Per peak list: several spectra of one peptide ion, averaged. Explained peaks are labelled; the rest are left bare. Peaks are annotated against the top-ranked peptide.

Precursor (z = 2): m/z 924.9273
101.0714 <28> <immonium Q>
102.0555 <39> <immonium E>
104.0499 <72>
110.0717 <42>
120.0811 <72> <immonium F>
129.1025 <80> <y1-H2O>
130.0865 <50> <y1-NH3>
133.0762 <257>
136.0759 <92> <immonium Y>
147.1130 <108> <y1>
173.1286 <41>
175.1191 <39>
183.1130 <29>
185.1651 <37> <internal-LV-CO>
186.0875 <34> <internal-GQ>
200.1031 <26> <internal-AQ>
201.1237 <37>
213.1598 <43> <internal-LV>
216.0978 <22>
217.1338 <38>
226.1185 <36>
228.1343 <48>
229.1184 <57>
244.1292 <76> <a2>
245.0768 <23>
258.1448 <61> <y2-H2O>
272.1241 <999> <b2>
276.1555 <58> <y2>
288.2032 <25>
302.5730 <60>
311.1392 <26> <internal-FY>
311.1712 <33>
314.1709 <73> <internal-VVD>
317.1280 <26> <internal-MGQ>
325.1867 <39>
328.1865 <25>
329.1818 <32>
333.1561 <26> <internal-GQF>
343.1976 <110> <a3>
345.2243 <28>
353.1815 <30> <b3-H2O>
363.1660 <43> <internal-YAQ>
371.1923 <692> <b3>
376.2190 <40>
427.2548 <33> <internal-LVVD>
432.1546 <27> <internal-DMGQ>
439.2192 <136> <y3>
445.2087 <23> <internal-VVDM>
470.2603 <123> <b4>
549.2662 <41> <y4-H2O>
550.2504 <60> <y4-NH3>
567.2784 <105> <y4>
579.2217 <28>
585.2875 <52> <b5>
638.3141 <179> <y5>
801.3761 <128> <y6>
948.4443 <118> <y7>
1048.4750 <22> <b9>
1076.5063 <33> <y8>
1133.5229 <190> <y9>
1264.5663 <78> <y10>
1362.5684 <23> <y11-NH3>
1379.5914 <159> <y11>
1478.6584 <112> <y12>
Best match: [Carbamyl]-DLVVDMGQFYAQYEK, probability 0.99
Modified residues: carbamylation on the N-terminus | Chemical formula: C83H121N19O27S | Calculated mass: 1847.8400 Da | Share of listed intensity explained: 81% | Protein's organism: Escherichia coli

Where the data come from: Sample organism: Escherichia coli. How were the ions fragmented? By HCD.